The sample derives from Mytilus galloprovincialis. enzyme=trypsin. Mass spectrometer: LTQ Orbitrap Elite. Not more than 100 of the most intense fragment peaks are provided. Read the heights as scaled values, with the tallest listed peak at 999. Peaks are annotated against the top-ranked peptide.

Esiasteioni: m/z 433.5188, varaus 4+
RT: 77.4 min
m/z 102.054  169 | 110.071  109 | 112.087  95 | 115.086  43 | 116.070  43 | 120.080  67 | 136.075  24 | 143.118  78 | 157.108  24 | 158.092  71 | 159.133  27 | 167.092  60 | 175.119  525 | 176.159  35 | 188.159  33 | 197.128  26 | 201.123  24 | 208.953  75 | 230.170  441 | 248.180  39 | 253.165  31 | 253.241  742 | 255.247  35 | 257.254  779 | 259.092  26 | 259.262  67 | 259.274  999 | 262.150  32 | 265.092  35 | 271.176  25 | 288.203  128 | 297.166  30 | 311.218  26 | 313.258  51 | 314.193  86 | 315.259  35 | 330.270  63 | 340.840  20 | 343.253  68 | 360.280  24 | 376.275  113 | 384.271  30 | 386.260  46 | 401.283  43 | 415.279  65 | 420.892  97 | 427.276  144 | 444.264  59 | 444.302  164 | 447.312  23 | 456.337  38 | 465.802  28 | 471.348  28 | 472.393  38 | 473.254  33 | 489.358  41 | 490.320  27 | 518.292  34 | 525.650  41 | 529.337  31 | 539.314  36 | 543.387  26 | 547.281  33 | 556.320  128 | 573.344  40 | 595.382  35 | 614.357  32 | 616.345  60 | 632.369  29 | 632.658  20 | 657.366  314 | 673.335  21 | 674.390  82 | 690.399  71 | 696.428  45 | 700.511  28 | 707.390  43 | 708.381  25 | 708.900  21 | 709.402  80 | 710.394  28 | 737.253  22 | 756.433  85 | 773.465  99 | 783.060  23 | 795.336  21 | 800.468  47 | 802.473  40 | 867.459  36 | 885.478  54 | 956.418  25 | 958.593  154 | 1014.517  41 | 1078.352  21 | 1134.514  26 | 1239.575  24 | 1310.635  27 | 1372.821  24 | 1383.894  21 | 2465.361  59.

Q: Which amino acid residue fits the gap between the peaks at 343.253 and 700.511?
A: The residue matching the gap of 357.258 is lysine (K) with a TMT 6/10/11-plex tag, residue mass 357.258.

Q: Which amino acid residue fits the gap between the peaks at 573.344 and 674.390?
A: The spacing of 101.046 matches threonine (T), whose residue mass is 101.048.

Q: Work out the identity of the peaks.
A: y1 = 175.119; y3 = 444.302; y4 = 573.344; y5 = 674.390; y6 = 773.465; b1 = 343.253; b2 = 700.511; b3++ = 415.279; b4 = 958.593; b5++ = 529.337; y1-H2O = 157.108; y1-NH3 = 158.092; y2-NH3 = 314.193; y3-NH3 = 427.276; y4-NH3 = 556.320; y5-NH3 = 657.366; y6-NH3 = 756.433; y7-NH3 = 885.478; y8-NH3 = 1014.517; a1 = 315.259; int(K(tmt)EE) = 616.345; imm E = 102.054; imm R-NH3 = 112.087; cleaved tag = 230.170

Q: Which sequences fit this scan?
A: (tmt)-LK(tmt)EEVTEIRR (99%)

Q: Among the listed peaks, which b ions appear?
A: b1, b2, b3, b4 and b5.

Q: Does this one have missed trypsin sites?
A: The count is 2, after K2 and R9.

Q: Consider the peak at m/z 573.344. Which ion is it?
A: m/z 573.344 represents y4, namely the last 4 residues (EIRR), charge 1+.